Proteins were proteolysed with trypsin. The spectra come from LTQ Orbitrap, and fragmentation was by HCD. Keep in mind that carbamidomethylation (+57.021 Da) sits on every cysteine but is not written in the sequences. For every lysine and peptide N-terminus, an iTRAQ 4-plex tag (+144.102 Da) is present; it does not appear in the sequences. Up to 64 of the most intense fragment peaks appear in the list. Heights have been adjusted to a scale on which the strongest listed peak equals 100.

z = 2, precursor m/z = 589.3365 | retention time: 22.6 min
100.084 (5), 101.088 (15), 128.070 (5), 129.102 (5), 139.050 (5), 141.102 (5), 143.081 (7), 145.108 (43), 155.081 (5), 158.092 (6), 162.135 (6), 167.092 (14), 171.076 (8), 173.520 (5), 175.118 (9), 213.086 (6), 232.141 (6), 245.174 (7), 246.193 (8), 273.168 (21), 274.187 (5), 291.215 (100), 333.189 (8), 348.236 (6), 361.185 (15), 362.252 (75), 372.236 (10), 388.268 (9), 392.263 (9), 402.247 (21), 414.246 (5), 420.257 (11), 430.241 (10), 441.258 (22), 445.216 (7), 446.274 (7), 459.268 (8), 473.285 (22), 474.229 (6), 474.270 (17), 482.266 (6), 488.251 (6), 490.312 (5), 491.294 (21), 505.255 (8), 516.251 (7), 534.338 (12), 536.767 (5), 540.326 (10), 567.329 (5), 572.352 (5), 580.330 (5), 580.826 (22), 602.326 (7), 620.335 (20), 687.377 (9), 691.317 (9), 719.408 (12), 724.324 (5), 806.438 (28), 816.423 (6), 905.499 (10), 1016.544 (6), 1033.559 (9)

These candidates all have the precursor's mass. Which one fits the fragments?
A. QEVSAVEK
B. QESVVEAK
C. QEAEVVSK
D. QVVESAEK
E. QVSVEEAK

It is E, QVSVEEAK.

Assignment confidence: 99%
Fragment annotation:
- 145.108: tag ion
- 245.174: a1
- 273.168: b1
- 274.187: y1-NH3
- 291.215: y1
- 362.252: y2
- 372.236: b2
- 441.258: b3-H2O
- 459.268: b3
- 473.285: y3-H2O
- 474.270: y3-NH3
- 491.294: y3
- 540.326: b4-H2O
- 580.330: prec-H2O++
- 580.826: prec-NH3++
- 602.326: y4-H2O
- 620.335: y4
- 687.377: b5
- 719.408: y5
- 806.438: y6
- 816.423: b6
- 905.499: y7